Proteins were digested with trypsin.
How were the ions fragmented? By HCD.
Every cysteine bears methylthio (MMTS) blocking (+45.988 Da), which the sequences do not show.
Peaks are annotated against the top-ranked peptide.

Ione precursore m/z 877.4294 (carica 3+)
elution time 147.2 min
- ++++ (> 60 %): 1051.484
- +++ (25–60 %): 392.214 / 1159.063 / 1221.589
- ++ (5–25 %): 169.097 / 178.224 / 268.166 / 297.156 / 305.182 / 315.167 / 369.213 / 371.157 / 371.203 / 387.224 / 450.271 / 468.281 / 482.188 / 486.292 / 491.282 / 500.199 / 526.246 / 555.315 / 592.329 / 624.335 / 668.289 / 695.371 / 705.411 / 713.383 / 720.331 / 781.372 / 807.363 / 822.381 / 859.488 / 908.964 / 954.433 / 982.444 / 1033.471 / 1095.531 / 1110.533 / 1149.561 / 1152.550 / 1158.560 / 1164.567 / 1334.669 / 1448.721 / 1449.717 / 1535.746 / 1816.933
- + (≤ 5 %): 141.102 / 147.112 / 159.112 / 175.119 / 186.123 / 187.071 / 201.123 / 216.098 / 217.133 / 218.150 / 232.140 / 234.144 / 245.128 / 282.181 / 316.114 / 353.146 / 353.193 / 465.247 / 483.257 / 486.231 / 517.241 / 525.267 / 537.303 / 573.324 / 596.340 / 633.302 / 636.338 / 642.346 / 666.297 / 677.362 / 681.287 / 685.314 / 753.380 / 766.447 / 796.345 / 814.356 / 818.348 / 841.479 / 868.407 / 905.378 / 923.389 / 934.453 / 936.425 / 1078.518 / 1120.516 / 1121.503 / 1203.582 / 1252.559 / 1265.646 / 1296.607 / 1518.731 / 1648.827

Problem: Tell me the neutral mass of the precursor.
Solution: M = (m/z − 1.00728) × 3 = 2629.266 Da.

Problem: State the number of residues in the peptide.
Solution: Length: 25 residues.

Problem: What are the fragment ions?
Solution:
| m/z | ion |
|---|---|
| 147.11 | y1 +K |
| 234.14 | y2 +S |
| 371.20 | y3 +H |
| 486.23 | y4 +D |
| 633.30 | y5 +F |
| 720.33 | y6 +S |
| 807.36 | y7 +S |
| 954.43 | y8 +F |
| 1051.48 | y9 +P |
| 526.25 | y9 2+ |
| 1164.57 | y10 +L |
| 1221.59 | y11 +G |
| 1334.67 | y12 +L |
| 1448.72 | y13 +N |
| 1535.75 | y14 +S |
| 1648.83 | y15 +L |
| 1816.93 | y17 +PA |
| 908.96 | y17 2+ |
| 1158.56 | y22 2+ |
| 315.17 | b3 +VSQ |
| 685.31 | b7 |
| 814.36 | b8 +E |
| 982.44 | b10 +PA |
| 1095.53 | b11 +L |
| 1296.61 | b13 +SN |
| 353.19 | y3-H2O |
| 936.43 | y8-H2O |
| 1033.47 | y9-H2O |
| 517.24 | y9-H2O 2+ |
| 1203.58 | y11-H2O |
| 1518.73 | y14-NH3 |
| 1149.56 | y22-H2O 2+ |
| 169.10 | b2-H2O |
| 297.16 | b3-H2O |
| 668.29 | b7-NH3 |
| 796.35 | b8-H2O |
| 159.11 | a2 |
| 187.07 | int. GE |
| 201.12 | int. LS |
| 216.10 | int. SQ |
| 217.13 | int. PF-CO |
| 245.13 | int. PF |
| 268.17 | int. GLP |
| 282.18 | int. PAL |
| 316.11 | int. GEE |
| 369.21 | int. PALS |
| 371.16 | int. PSGE |
| 483.26 | int. PALSN |
| 500.20 | int. PSGEE |
| 596.34 | int. PALSNL |
| 681.29 | int. PFSSFD |
| 1159.06 | y22 2+ M+1 |
| 1449.72 | y13 M+1 |

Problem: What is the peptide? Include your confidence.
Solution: VSQPSGEEPALSNLGLPFSSFDHSK, probability 99%